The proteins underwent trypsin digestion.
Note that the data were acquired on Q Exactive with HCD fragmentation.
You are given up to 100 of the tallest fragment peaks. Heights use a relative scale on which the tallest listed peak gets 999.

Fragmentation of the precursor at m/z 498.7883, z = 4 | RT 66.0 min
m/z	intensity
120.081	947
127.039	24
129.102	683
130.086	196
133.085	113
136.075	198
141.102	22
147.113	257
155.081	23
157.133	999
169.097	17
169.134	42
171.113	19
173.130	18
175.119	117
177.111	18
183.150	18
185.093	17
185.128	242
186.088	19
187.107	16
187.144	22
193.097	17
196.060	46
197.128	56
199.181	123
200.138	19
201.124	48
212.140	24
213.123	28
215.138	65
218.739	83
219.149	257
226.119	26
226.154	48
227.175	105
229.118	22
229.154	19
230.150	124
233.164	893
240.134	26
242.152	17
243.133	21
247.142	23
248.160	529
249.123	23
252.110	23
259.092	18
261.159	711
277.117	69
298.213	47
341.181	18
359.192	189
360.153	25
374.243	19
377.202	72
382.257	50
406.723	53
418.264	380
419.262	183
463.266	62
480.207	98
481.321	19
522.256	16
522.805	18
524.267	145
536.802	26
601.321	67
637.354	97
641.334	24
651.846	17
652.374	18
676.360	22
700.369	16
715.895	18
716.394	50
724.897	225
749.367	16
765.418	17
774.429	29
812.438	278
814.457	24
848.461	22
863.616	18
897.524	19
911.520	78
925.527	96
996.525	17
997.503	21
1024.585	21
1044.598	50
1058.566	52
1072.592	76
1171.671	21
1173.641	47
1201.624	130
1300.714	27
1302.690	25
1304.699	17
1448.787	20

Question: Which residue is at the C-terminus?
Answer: Residue: lysine (K).

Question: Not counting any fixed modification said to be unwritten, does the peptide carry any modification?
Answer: Negative.

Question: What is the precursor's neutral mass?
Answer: From (m/z − 1.00728) × 4 we get 1991.124 Da.

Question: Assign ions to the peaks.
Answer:
120.081 → imm(F)
129.102 → y1-H2O
130.086 → y1-NH3
147.113 → y1
157.133 → a2
185.128 → b2
230.150 → y2-H2O
248.160 → y2
298.213 → b3
359.192 → y3-H2O
360.153 → internal PFD
374.243 → internal ILF
377.202 → y3
382.257 → internal PKR
481.321 → internal VPKR
524.267 → y4
637.354 → y5
715.895 → y12-H2O++
724.897 → y12++
774.429 → y13++
1448.787 → y12

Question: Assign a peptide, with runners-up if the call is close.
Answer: AILFVPKRAPFDLFETK
Confidence: 99%

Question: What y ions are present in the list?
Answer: y1, y2, y3, y4, y5, y12 and y13.